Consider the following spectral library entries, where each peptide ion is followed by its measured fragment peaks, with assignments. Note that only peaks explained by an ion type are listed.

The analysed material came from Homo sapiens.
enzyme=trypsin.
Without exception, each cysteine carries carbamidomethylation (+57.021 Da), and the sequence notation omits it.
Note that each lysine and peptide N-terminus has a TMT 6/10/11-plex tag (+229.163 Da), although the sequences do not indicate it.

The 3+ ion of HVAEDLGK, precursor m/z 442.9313
102.055	86	E immonium
110.071	98	H immonium
173.092	52	internal AE-CO
201.087	67	internal AE
227.066	14	internal ED-H2O
230.170	440	intact tag
233.652	39	b(2)^2
245.077	41	internal ED
269.170	41	b(3)^2
316.114	39	internal AED
333.691	32	b(4)^2
339.234	124	a(1)
358.265	34	y(1)-H2O
367.229	999	b(1)
376.276	184	y(1)
391.205	38	b(5)^2
433.297	879	y(2)
438.301	63	a(2)
466.297	312	b(2)
537.334	136	b(3)
546.381	151	y(3)
638.381	12	a(4)
661.409	84	y(4)
666.373	58	b(4)
781.403	195	b(5)
790.447	39	y(5)
Confidence: 0.99

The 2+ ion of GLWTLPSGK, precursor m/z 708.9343
159.091	22	W immonium
230.170	938	intact tag
259.195	24	a(1)
287.192	224	b(1)
372.281	259	a(2)
376.276	146	y(1)
400.276	357	b(2)
401.220	18	internal LWT
433.297	140	y(2)
520.326	64	y(3)
558.364	135	a(3)
586.355	281	b(3)
617.382	999	y(4)
659.407	120	a(4)
669.394	114	b(4)-H2O
687.402	390	b(4)
730.467	151	y(5)
772.491	77	a(5)
782.471	60	b(5)-H2O
800.488	222	b(5)
831.511	167	y(6)
1017.590	99	y(7)
Confidence: 0.99

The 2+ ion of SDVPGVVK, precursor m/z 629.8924
155.081	28	internal PG
230.170	521	intact tag
254.150	80	internal VPG
289.207	34	a(1)
317.203	79	b(1)
353.219	29	internal VPGV
376.276	307	y(1)
432.229	999	b(2)
475.343	128	y(2)
503.302	93	a(3)
531.300	265	b(3)
685.370	75	b(5)
728.488	518	y(5)
756.451	29	a(6)
784.451	128	b(6)
827.558	88	y(6)
883.498	36	b(7)
Confidence: 0.99

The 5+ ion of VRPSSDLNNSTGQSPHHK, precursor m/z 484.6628
101.071	57	Q immonium
110.072	524	H immonium
186.088	64	internal GQ
207.124	119	internal PH-CO
230.170	377	intact tag
235.119	220	internal PH
273.118	29	internal GQS
275.125	41	internal HH
304.140	66	internal SPH-H2O
322.152	30	internal SPH
372.177	18	internal PHH
376.276	784	y(1)
417.742	47	y(5)^2
468.313	79	b(2)-NH3
472.765	20	y(6)-H2O^2
513.334	848	y(2)
604.322	40	y(9)^2
650.394	276	y(3)
747.446	240	y(4)
834.478	20	y(5)
853.474	31	b(6)-H2O
854.456	71	b(6)-NH3
871.484	999	b(6)
945.513	60	y(6)-NH3
956.574	19	a(7)
984.568	157	b(7)
1019.558	170	y(7)
1070.608	65	a(8)
1098.612	370	b(8)
1120.610	124	y(8)
1195.631	77	b(9)-NH3
1212.656	109	b(9)
Confidence: 0.99

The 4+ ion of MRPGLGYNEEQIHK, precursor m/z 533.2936
101.071	274	Q immonium
102.056	391	E immonium
110.072	790	H immonium
136.076	224	Y immonium
230.170	669	intact tag
376.276	725	y(1)
500.288	47	b(2)-NH3
502.777	53	b(7)^2
513.335	999	y(2)
626.423	53	y(3)
654.357	53	b(4)-NH3
824.466	56	b(6)-NH3
1118.594	213	b(8)
1247.641	245	b(9)
1376.682	61	b(10)
Confidence: 0.99

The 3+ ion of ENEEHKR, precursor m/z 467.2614
102.055	187	E immonium
110.072	623	H immonium
112.087	96	R-NH3 immonium
175.119	605	y(1)
230.170	999	intact tag
244.092	34	internal NE
249.098	40	internal EH-H2O
266.691	34	y(2)^2
267.109	42	internal EH
326.707	51	y(3)-NH3^2
331.218	88	a(1)
335.221	260	y(3)^2
359.213	197	b(1)
399.743	164	y(4)^2
434.702	50	b(5)^2
445.260	51	a(2)
461.586	61	precursor-NH3^3
464.263	34	y(5)^2
473.256	234	b(2)
512.772	66	y(6)-NH3^2
515.353	144	y(2)-NH3
521.285	135	y(6)^2
574.303	247	a(3)
602.298	440	b(3)
652.414	62	y(3)-NH3
703.346	196	a(4)
731.341	493	b(4)
840.403	53	a(5)
868.400	119	b(5)
Confidence: 0.99